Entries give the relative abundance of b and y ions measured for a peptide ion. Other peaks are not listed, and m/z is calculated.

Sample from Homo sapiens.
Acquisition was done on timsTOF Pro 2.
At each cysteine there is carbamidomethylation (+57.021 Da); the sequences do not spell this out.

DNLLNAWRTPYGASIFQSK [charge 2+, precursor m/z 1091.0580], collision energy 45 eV
1) 509.272,536 <y(4)>
2) 709.388,1000 <y(6)>
3) 837.446,438 <y(8)>
4) 983.506,866 <b(8)>
5) 1097.563,661 <y(10)>
6) 1198.610,821 <y(11)>
7) 1559.760,420 <b(14)>

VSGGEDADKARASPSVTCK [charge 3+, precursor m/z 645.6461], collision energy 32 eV
1) 691.344,327 <y(6)>
2) 731.284,243 <b(8)>
3) 753.372,903 <y(14)^2>
4) 817.894,403 <y(15)^2>
5) 846.404,301 <y(16)^2>
6) 849.413,526 <y(8)>
7) 874.915,296 <y(17)^2>
8) 918.431,1000 <y(18)^2>

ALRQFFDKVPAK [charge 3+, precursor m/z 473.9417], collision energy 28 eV
1) 315.203,1000 <y(3)>
2) 341.230,477 <b(3)>
3) 414.271,673 <y(4)>
4) 469.288,486 <b(4)>
5) 476.269,455 <y(8)^2>
6) 503.777,468 <b(8)^2>
7) 542.366,536 <y(5)>
8) 553.311,168 <b(9)^2>
9) 601.838,459 <b(10)^2>
10) 616.357,727 <b(5)>
11) 637.356,541 <b(11)^2>
12) 657.393,473 <y(6)>
13) 763.425,468 <b(6)>
14) 804.461,250 <y(7)>
15) 878.452,636 <b(7)>
16) 1006.547,486 <b(8)>
17) 1105.615,309 <b(9)>

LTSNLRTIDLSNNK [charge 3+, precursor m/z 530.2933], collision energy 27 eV
1) 215.139,220 <b(2)>
2) 375.199,199 <y(3)>
3) 393.727,379 <b(7)^2>
4) 462.231,510 <y(4)>
5) 507.783,429 <b(9)^2>
6) 530.791,263 <y(9)^2>
7) 575.315,250 <y(5)>
8) 587.333,23 <y(10)^2>
9) 644.354,275 <y(11)^2>
10) 664.862,227 <b(12)^2>
11) 685.399,280 <b(6)>
12) 687.870,533 <y(12)^2>
13) 690.342,621 <y(6)>
14) 721.884,157 <b(13)^2>
15) 738.394,1000 <y(13)^2>
16) 786.447,278 <b(7)>
17) 803.426,131 <y(7)>
18) 899.531,157 <b(8)>
19) 904.473,71 <y(8)>
20) 1014.558,205 <b(9)>